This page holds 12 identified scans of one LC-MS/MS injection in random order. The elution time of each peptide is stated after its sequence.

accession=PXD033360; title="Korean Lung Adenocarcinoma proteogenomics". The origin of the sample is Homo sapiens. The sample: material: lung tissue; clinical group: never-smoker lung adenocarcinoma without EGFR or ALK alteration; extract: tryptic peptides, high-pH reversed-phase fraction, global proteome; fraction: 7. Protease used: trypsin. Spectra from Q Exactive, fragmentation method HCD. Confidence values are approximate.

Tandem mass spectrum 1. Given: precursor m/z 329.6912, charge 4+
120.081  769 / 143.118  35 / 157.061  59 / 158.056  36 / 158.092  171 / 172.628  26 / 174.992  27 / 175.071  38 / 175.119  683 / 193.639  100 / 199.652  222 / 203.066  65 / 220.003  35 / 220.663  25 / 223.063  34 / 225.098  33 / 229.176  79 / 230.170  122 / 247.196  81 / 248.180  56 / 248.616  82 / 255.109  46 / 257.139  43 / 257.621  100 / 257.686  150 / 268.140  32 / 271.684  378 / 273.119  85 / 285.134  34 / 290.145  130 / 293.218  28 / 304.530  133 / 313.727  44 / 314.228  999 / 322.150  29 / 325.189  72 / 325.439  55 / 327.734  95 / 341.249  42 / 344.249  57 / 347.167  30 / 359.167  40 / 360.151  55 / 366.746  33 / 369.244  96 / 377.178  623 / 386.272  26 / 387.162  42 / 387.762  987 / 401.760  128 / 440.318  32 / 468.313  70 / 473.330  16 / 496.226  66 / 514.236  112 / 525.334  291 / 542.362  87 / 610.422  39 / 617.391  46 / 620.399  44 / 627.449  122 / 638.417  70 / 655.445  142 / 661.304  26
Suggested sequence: [TMT6plex]-RVGLFHSDR [0.99]
Peak annotations:
120.081 → imm(F)
158.092 → y(1)-17
175.071 → int SD-28
175.119 → y(1)
193.639 → b(1)^2+
203.066 → int SD
225.098 → int HS
230.170 → tag ion
248.616 → y(4)-18^2+
257.139 → int FH-28
257.621 → y(4)^2+
271.684 → b(3)^2+
273.119 → y(2)-17
285.134 → int FH
290.145 → y(2)
322.150 → y(5)-18^2+
325.189 → precursor-18^4+
325.439 → precursor-18^4+ iso1
359.167 → y(3)-18
360.151 → y(3)-17
377.178 → y(3)
386.272 → b(1)
401.760 → b(5)^2+
468.313 → b(2)-17
496.226 → y(4)-18
514.236 → y(4)
525.334 → b(3)-17
542.362 → b(3)
627.449 → a(4)
638.417 → b(4)-17
655.445 → b(4)
661.304 → y(5)
Elution time: 86.2 minutes

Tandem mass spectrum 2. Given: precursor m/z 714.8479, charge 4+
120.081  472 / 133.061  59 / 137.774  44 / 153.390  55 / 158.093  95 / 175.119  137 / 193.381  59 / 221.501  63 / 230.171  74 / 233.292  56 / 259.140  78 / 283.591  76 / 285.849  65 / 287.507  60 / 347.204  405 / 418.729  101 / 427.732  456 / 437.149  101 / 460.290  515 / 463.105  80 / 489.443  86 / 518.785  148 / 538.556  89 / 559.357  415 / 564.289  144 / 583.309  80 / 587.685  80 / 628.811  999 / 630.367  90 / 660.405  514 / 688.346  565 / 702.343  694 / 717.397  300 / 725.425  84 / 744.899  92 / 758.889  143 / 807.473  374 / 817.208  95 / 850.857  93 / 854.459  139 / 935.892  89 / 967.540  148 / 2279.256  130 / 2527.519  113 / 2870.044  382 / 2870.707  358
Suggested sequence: [TMT6plex]-ETGLSHLC[Carbamidomethyl]EFIEDC[Carbamidomethyl]EFTVLATR [0.99]
Peak annotations:
120.081 → imm(F)
158.093 → y(1)-17
175.119 → y(1)
230.171 → tag ion
259.140 → y(2)-17
347.204 → y(3)
418.729 → b(6)-18^2+
427.732 → b(6)^2+
437.149 → int C[Carbamidomethyl]EF
460.290 → y(4)
559.357 → y(5)
564.289 → b(8)^2+
628.811 → b(9)^2+
630.367 → b(4)
660.405 → y(6)
702.343 → b(10)^2+
717.397 → b(5)
758.889 → b(11)^2+
807.473 → y(7)
854.459 → b(6)
967.540 → b(7)
Elution time: 174.9 minutes

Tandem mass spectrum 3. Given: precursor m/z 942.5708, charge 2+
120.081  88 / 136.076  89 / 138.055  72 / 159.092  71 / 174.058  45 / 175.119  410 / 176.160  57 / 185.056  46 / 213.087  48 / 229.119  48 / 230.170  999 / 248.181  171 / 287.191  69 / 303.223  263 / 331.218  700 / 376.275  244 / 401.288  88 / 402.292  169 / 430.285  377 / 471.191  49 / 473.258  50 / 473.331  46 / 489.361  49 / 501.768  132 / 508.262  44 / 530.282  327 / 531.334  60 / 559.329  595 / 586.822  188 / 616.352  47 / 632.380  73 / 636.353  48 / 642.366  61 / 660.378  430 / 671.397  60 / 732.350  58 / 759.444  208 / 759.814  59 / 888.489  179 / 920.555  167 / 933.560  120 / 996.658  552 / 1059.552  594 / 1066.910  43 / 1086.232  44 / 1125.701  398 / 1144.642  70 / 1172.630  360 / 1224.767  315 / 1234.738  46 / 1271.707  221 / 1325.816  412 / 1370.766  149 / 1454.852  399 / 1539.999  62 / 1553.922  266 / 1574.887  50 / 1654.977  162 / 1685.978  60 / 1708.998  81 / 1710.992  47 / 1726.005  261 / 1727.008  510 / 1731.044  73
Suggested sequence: [TMT6plex]-TVETVEGGGLVVILLR [0.99]
Peak annotations:
175.119 → y(1)
229.119 → int VE
230.170 → tag ion
303.223 → a(1)
331.218 → b(1)
401.288 → y(3)
402.292 → a(2)
430.285 → b(2)
531.334 → a(3)
559.329 → b(3)
632.380 → a(4)
642.366 → b(4)-18
660.378 → b(4)
759.444 → b(5)
888.489 → b(6)
933.560 → precursor-18^2+
996.658 → y(10)
1059.552 → b(9)
1125.701 → y(11)
1144.642 → a(10)
1172.630 → b(10)
1224.767 → y(12)
1271.707 → b(11)
1325.816 → y(13)
1370.766 → b(12)
1454.852 → y(14)
1553.922 → y(15)
Elution time: 173.7 minutes

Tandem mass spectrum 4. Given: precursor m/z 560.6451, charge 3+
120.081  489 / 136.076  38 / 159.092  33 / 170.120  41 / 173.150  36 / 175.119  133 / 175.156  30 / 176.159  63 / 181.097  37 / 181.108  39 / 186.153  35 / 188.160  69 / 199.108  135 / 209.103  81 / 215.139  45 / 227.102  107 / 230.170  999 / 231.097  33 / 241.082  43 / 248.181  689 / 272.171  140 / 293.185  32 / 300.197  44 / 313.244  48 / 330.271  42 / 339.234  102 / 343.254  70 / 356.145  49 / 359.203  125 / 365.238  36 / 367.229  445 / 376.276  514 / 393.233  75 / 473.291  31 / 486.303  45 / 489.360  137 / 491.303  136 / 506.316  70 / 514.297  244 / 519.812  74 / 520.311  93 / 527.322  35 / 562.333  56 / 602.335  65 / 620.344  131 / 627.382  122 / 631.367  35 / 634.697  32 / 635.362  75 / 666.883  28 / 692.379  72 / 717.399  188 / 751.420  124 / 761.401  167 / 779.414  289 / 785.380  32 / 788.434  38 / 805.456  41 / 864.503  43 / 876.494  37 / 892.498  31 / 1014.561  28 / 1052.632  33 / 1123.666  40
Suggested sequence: [TMT6plex]-YLEGSIAPEDK[TMT6plex] [0.99]
Peak annotations:
136.076 → imm(Y)
230.170 → tag ion
359.203 → y(4)^2+
365.238 → a(1)
376.276 → y(1)
393.233 → b(1)
473.291 → y(2)-18
491.303 → y(2)
506.316 → b(2)
602.335 → y(3)-18
620.344 → y(3)
635.362 → b(3)
692.379 → b(4)
717.399 → y(4)
751.420 → a(5)
761.401 → b(5)-18
779.414 → b(5)
788.434 → y(5)
864.503 → a(6)
892.498 → b(6)
Elution time: 136.8 minutes

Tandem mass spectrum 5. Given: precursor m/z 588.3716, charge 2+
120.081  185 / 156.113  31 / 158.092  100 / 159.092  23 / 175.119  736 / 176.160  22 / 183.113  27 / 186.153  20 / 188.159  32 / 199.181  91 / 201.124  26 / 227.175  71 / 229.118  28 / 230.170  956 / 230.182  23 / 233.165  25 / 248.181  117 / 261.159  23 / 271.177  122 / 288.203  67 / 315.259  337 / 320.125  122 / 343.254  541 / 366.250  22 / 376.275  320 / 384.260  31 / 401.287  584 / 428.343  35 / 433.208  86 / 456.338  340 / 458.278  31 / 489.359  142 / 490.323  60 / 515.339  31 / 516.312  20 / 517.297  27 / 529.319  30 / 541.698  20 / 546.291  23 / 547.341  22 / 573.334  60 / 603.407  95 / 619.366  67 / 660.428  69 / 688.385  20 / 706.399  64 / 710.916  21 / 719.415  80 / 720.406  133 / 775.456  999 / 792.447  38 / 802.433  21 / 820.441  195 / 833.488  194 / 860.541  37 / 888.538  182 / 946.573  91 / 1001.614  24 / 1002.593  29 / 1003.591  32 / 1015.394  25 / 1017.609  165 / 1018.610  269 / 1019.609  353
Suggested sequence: [TMT6plex]-LLFGDLLR [0.99]
Peak annotations:
120.081 → imm(F)
158.092 → y(1)-17
175.119 → y(1)
199.181 → int LL-28
201.124 → int DL-28
227.175 → int LL
229.118 → int DL
230.170 → tag ion
233.165 → int LF-28
261.159 → int LF
271.177 → y(2)-17
288.203 → y(2)
315.259 → a(1)
320.125 → int FGD
343.254 → b(1)
384.260 → y(3)-17
401.287 → y(3)
428.343 → a(2)
433.208 → int LFGD
456.338 → b(2)
516.312 → y(4)
573.334 → y(5)
603.407 → b(3)
660.428 → b(4)
720.406 → y(6)
775.456 → b(5)
833.488 → y(7)
860.541 → a(6)
888.538 → b(6)
1001.614 → b(7)
Elution time: 173.7 minutes

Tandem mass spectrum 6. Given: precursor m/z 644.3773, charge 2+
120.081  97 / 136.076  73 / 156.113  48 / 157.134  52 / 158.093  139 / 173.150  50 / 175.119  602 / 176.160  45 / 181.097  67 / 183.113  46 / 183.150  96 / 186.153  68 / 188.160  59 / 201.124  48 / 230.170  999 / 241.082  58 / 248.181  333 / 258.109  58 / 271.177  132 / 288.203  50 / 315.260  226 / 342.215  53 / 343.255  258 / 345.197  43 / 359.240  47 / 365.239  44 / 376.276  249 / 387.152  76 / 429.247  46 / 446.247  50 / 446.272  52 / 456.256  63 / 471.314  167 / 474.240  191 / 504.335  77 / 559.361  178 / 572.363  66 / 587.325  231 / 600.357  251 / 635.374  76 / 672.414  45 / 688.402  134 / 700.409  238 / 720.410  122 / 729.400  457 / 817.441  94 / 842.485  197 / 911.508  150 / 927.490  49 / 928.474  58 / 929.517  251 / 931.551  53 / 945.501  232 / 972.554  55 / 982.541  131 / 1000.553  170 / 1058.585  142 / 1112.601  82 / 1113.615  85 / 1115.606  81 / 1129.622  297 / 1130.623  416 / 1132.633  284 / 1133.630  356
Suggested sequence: [TMT6plex]-IQEELSALR [0.99]
Peak annotations:
158.093 → y(1)-17
175.119 → y(1)
183.113 → int LS-18
201.124 → int LS
230.170 → tag ion
258.109 → int QE
271.177 → y(2)-17
288.203 → y(2)
315.260 → a(1)
342.215 → y(3)-17
343.255 → b(1)
359.240 → y(3)
387.152 → int QEE
429.247 → y(4)-17
446.272 → y(4)
471.314 → b(2)
559.361 → y(5)
572.363 → a(3)
600.357 → b(3)
635.374 → precursor-18^2+
688.402 → y(6)
729.400 → b(4)
817.441 → y(7)
842.485 → b(5)
911.508 → b(6)-18
927.490 → y(8)-18
928.474 → y(8)-17
929.517 → b(6)
945.501 → y(8)
972.554 → a(7)
982.541 → b(7)-18
1000.553 → b(7)
Elution time: 146.9 minutes

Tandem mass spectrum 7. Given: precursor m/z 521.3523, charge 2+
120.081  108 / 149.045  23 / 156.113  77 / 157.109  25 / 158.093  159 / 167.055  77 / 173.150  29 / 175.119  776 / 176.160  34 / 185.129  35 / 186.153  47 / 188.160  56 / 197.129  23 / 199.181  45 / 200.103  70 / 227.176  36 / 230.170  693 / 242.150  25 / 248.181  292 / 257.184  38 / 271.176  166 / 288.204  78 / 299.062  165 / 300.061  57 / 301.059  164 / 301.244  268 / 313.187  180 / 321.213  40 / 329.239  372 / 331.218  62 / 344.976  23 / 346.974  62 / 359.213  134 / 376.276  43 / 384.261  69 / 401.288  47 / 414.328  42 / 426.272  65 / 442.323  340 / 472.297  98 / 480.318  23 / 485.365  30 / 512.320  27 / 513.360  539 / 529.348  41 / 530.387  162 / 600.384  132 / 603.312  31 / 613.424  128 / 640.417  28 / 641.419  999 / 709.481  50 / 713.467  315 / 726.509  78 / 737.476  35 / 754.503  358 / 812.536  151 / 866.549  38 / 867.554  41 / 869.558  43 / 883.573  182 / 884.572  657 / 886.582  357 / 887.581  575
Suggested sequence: [TMT6plex]-VLAQLLR [0.99]
Peak annotations:
157.109 → y(1)-18
158.093 → y(1)-17
175.119 → y(1)
185.129 → int LA
199.181 → int LL-28
200.103 → int AQ
227.176 → int LL
230.170 → tag ion
242.150 → int QL
271.176 → y(2)-17
288.204 → y(2)
301.244 → a(1)
313.187 → int LAQ
329.239 → b(1)
384.261 → y(3)-17
401.288 → y(3)
414.328 → a(2)
426.272 → int LAQL
442.323 → b(2)
485.365 → a(3)
512.320 → y(4)-17
513.360 → b(3)
529.348 → y(4)
600.384 → y(5)
613.424 → a(4)
641.419 → b(4)
713.467 → y(6)
726.509 → a(5)
737.476 → b(5)-17
754.503 → b(5)
Elution time: 156.8 minutes

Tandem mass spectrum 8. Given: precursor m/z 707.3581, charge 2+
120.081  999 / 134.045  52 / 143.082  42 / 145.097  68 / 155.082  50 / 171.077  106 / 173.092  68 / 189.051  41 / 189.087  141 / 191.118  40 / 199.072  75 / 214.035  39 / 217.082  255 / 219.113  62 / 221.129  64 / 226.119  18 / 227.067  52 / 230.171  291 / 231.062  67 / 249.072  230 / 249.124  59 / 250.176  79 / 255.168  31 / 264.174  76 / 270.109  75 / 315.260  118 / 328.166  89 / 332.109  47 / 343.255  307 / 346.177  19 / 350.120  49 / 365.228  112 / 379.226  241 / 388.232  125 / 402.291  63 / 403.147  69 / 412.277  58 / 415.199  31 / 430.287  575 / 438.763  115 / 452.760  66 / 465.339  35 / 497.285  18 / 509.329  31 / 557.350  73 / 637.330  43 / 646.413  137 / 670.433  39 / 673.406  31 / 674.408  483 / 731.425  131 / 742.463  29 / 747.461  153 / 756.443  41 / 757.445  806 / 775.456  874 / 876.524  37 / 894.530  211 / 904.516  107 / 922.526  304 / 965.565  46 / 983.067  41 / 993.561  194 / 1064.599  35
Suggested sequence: [TMT6plex]-LSPFTFAATDD [0.99]
Peak annotations:
120.081 → imm(F)
134.045 → y(1)
143.082 → int AA
145.097 → int AT-28
155.082 → int AT-18
173.092 → int AT
189.087 → int TD-28
191.118 → int FA-28
199.072 → int TD-18
217.082 → int TD
219.113 → int FA
221.129 → int FT-28
230.171 → tag ion
231.062 → y(2)-18
249.072 → y(2)
249.124 → int FT
315.260 → a(1)
328.166 → int PFT-18
332.109 → y(3)-18
343.255 → b(1)
346.177 → int PFT
350.120 → y(3)
402.291 → a(2)
403.147 → y(4)-18
412.277 → b(2)-18
430.287 → b(2)
509.329 → b(3)-18
646.413 → a(4)
674.408 → b(4)
747.461 → a(5)
757.445 → b(5)-18
775.456 → b(5)
894.530 → a(6)
904.516 → b(6)-18
922.526 → b(6)
965.565 → a(7)
993.561 → b(7)
1064.599 → b(8)
Elution time: 176.3 minutes

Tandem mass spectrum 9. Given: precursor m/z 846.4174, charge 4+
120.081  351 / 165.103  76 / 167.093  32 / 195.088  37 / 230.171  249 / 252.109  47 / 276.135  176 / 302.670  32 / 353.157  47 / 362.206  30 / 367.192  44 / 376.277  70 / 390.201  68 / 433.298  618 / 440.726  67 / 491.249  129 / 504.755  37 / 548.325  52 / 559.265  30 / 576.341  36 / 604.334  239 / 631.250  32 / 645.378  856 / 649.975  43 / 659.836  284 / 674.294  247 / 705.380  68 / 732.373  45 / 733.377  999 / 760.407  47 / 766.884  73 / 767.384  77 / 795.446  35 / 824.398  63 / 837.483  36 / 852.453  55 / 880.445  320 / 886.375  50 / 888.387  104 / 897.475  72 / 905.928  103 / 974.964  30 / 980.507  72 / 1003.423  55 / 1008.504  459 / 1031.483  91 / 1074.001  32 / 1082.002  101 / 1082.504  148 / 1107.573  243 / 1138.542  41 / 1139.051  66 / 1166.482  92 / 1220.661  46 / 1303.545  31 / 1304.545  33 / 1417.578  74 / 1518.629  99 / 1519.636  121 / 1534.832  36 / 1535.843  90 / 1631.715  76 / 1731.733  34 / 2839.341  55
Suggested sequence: [TMT6plex]-C[Carbamidomethyl]TLEFQVITGGHYDVDC[Carbamidomethyl]RLEDPDGK[TMT6plex] [0.99]
Peak annotations:
120.081 → imm(F)
167.093 → int GH-28
195.088 → int GH
230.171 → tag ion
252.109 → int GGH
276.135 → int FQ
353.157 → int TGGH
362.206 → a(1)
376.277 → y(1)
390.201 → b(1)
433.298 → y(2)
491.249 → b(2)
548.325 → y(3)
559.265 → int C[Carbamidomethyl]RLE
576.341 → a(3)
604.334 → b(3)
645.378 → y(4)
649.975 → y(14)^3+
659.836 → y(9)^2+
705.380 → a(4)
733.377 → b(4)
760.407 → y(5)
766.884 → y(11)^2+
767.384 → y(11)^2+ iso1
824.398 → y(12)^2+
852.453 → a(5)
880.445 → b(5)
905.928 → y(13)^2+
980.507 → a(6)
1008.504 → b(6)
1031.483 → y(16)^2+
1082.002 → y(17)^2+
1082.504 → y(17)^2+ iso1
1107.573 → b(7)
1138.542 → y(18)^2+
1139.051 → y(18)^2+ iso1
1220.661 → b(8)
Elution time: 153.3 minutes

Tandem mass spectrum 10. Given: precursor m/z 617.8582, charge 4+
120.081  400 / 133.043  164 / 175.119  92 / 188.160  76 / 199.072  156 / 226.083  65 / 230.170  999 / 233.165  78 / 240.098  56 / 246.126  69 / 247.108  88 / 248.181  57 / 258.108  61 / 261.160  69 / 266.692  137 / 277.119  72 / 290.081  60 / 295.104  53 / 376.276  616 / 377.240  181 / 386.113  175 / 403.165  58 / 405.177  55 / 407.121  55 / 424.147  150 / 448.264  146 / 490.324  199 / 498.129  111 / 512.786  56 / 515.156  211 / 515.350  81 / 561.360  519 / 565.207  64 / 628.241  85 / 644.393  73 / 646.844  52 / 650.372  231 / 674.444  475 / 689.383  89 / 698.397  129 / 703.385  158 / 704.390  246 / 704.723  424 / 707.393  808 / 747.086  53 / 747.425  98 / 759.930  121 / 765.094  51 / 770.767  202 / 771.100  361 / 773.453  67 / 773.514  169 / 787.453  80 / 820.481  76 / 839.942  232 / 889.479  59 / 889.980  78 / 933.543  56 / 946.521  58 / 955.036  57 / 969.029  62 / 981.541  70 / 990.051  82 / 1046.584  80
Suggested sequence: [TMT6plex]-FLALVC[Carbamidomethyl]ILREESFERK[TMT6plex] [0.99]
Peak annotations:
120.081 → imm(F)
133.043 → imm(C(cam))
230.170 → tag ion
266.692 → y(2)^2+
277.119 → int FE
376.276 → y(1)
377.240 → b(1)
448.264 → y(5)^2+
490.324 → b(2)
512.786 → y(6)^2+
515.350 → y(2)-17
561.360 → b(3)
644.393 → y(3)-17
646.844 → y(8)-17^2+
674.444 → b(4)
703.385 → y(9)-17^2+
759.930 → y(10)-17^2+
773.514 → b(5)
787.453 → b(11)^2+
839.942 → y(11)-17^2+
889.479 → y(12)-17^2+
889.980 → y(12)-17^2+ iso1
933.543 → b(6)
969.029 → b(14)^2+
981.541 → y(14)-17^2+
990.051 → y(14)^2+
Elution time: 170.1 minutes

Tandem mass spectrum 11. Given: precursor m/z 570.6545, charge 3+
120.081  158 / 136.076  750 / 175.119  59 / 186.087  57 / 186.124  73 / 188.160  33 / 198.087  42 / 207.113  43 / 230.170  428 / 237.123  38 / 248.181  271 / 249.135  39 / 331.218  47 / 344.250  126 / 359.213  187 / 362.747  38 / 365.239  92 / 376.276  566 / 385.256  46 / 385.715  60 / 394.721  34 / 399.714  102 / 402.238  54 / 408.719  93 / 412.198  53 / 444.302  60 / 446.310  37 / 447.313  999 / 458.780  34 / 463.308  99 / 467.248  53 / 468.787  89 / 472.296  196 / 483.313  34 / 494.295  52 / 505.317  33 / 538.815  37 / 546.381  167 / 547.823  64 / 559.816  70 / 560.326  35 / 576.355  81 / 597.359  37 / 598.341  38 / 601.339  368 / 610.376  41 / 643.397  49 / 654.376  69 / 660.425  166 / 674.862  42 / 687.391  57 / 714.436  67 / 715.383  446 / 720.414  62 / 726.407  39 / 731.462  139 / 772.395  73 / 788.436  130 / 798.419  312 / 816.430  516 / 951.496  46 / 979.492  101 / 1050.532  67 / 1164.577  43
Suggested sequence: [TMT6plex]-EIENTYANVAK[TMT6plex] [0.99]
Peak annotations:
136.076 → imm(Y)
186.087 → int AN
230.170 → tag ion
331.218 → a(1)
359.213 → b(1)
376.276 → y(1)
444.302 → a(2)
447.313 → y(2)
472.296 → b(2)
546.381 → y(3)
601.339 → b(3)
643.397 → y(4)-17
660.425 → y(4)
687.391 → a(4)
714.436 → y(5)-17
715.383 → b(4)
731.462 → y(5)
788.436 → a(5)
798.419 → b(5)-18
816.430 → b(5)
951.496 → a(6)
979.492 → b(6)
1050.532 → b(7)
1164.577 → b(8)
Elution time: 126.0 minutes

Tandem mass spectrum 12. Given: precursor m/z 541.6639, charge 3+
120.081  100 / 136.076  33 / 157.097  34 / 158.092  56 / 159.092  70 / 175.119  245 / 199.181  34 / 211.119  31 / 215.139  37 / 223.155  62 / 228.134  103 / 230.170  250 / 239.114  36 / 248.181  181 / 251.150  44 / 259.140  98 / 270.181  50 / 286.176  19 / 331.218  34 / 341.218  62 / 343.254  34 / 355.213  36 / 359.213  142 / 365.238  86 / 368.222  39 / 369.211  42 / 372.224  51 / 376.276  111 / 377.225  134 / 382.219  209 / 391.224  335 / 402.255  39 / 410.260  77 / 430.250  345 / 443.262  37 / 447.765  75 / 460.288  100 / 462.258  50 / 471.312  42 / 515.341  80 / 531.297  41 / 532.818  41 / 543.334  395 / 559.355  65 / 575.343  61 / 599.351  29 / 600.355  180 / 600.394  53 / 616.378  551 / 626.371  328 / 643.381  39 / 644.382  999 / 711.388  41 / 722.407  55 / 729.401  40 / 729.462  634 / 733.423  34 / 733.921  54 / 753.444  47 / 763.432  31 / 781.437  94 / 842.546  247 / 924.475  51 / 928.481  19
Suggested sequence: [TMT6plex]-EAITHLLGVALTR [0.99]
Peak annotations:
157.097 → int GV
158.092 → y(1)-17
175.119 → y(1)
211.119 → int TH-28
215.139 → int IT
223.155 → int HL-28
228.134 → int GVA
230.170 → tag ion
239.114 → int TH
251.150 → int HL
259.140 → y(2)-17
270.181 → int LGV
286.176 → int AIT
331.218 → a(1)
341.218 → int LGVA
359.213 → b(1)
365.238 → y(7)^2+
372.224 → y(3)-17
382.219 → b(5)-18^2+
391.224 → b(5)^2+
402.255 → a(2)
430.250 → b(2)
443.262 → y(4)-17
447.765 → b(6)^2+
460.288 → y(4)
515.341 → a(3)
532.818 → b(8)^2+
543.334 → b(3)
559.355 → y(5)
599.351 → y(6)-17
616.378 → y(6)
626.371 → b(4)-18
644.382 → b(4)
729.462 → y(7)
753.444 → a(5)
763.432 → b(5)-18
781.437 → b(5)
842.546 → y(8)
Elution time: 160.3 minutes